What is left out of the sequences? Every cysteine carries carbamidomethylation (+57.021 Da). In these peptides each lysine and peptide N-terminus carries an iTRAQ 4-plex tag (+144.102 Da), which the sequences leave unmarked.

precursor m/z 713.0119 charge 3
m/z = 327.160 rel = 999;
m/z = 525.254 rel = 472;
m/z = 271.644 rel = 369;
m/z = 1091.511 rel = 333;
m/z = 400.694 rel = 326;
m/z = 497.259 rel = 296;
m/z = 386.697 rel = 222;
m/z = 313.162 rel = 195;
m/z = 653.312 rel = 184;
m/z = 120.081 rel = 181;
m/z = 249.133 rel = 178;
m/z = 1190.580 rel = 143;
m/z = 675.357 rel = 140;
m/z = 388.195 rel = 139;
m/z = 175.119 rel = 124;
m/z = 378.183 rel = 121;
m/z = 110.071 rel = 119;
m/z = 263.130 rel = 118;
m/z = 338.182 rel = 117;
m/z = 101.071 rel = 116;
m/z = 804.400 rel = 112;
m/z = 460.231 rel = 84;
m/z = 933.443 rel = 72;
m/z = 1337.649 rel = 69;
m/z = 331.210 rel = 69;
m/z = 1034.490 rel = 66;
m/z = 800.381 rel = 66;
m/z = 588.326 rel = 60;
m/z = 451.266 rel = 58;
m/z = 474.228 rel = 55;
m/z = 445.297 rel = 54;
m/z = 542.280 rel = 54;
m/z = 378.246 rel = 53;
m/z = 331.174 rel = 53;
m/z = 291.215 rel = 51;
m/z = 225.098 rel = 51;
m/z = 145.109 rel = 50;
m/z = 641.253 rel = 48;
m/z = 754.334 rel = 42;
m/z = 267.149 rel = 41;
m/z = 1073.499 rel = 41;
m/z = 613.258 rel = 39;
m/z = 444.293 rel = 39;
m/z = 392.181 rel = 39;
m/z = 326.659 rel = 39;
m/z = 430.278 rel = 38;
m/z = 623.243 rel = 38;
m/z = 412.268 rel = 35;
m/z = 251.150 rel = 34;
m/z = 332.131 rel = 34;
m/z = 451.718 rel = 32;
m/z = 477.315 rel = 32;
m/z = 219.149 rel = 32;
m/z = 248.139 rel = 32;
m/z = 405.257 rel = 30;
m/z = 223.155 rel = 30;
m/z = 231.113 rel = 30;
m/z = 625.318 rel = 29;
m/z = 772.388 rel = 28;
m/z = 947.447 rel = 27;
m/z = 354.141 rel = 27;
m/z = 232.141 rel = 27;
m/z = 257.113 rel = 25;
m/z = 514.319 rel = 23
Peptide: GEGHQFFVGTEESHIYR (confidence 99%)
Mods: only the fixed ones | Calculated mass: 2136.0147 Da | Share of listed intensity explained: 72% | Bond coverage: 15 of 16 | Protein match: Cilia- and flagella-associated protein 52 (Cfap52, Q5F201) | Protein positions: 300-316 | Measured neutral mass: 2136.014 Da
Assignments:
ion	m/z
imm Q	101.071
imm H	110.071
imm F	120.081
whole tag	145.109
y_1	175.119
internal-HI-CO	223.155
internal-SH	225.098
internal-HI	251.150
b_4^2+	263.130
b_2-H2O	313.162
b_5^2+	327.160
b_2	331.174
y_2	338.182
internal-ESH	354.141
b_3	388.195
b_6-NH3^2+	392.181
b_6^2+	400.694
y_3	451.266
b_7^2+	474.228
a_4	497.259
b_4	525.254
y_4	588.326
a_5	625.318
b_5	653.312
y_5	675.357
a_6	772.388
b_6	800.381
y_6	804.400
y_7	933.443
b_7	947.447
y_8	1034.490
y_9-H2O	1073.499
y_9	1091.511
y_10	1190.580
y_11	1337.649

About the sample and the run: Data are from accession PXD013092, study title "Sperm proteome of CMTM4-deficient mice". Sample origin: Mus musculus. Sample conditions: material: sperm; itraq mix: Cmtm4 knockout and wild type. Protease used: trypsin. MS used: Q Exactive.